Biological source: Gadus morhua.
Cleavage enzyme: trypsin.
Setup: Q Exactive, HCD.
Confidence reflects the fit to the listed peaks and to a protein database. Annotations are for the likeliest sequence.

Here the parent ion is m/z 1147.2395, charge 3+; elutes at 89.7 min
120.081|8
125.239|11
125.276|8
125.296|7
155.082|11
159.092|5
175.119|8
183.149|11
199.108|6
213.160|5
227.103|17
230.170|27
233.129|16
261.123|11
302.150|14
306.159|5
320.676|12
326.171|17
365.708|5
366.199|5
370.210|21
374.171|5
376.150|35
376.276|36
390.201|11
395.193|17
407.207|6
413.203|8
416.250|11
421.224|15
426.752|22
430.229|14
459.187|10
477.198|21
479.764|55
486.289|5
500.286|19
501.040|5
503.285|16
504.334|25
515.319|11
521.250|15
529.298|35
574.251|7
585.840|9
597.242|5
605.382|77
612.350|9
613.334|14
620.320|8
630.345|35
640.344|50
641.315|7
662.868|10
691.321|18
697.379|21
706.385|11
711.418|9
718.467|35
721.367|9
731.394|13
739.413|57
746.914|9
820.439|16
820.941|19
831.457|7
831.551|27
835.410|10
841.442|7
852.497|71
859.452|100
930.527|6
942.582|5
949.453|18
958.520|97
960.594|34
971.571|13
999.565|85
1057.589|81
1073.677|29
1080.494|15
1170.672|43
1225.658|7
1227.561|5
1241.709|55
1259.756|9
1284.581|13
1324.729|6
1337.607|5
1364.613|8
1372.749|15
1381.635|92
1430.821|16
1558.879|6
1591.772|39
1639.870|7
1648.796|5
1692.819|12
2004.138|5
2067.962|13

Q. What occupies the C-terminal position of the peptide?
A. Arginine (R)

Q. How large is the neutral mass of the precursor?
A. 3438.697 Da [(m/z − 1.00728) × 3].

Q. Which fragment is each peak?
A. y1 175.119 | y2 306.159 | y3 407.207 | y4 521.250 | y5 620.320 | y6 721.367 | y7 835.410 | y8 949.453 | y9 1080.494 | y10 1227.561 | y11 1284.581 | y12 1381.635 | y12++ 691.321 | y14 1591.772 | y15 1692.819 | y18 2067.962 | b1 416.250 | b2 515.319 | b3 630.345 | b4 731.394 | b5 859.452 | b6 958.520 | b7 1057.589 | b8 1170.672 | b9 1241.709 | b10 1372.749 | y5-NH3++ 302.150 | y12-NH3 1364.613 | b5-H2O 841.442 | a5 831.457 | a6 930.527 | int(PYD) 376.150 | int(PYDT) 477.198 | int(PYDTP) 574.251 | F immonium 120.081 | W immonium 159.092 | cleaved tag 230.170

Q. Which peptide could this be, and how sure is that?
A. (+229.16)-WVDTQVVLAMPYDTPIPGFMNNTVNTMR
Confidence in the match: 0.99

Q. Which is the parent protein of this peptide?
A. Alpha-1,4 glucan phosphorylase (PYGL, A0A8C5C432), residues 216 to 243.

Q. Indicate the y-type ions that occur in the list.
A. y1, y2, y3, y4, y5, y6, y7, y8, y9, y10, y11, y12, y14, y15 and y18.

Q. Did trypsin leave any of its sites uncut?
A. No missed sites.

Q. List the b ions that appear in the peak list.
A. b1, b2, b3, b4, b5, b6, b7, b8, b9 and b10.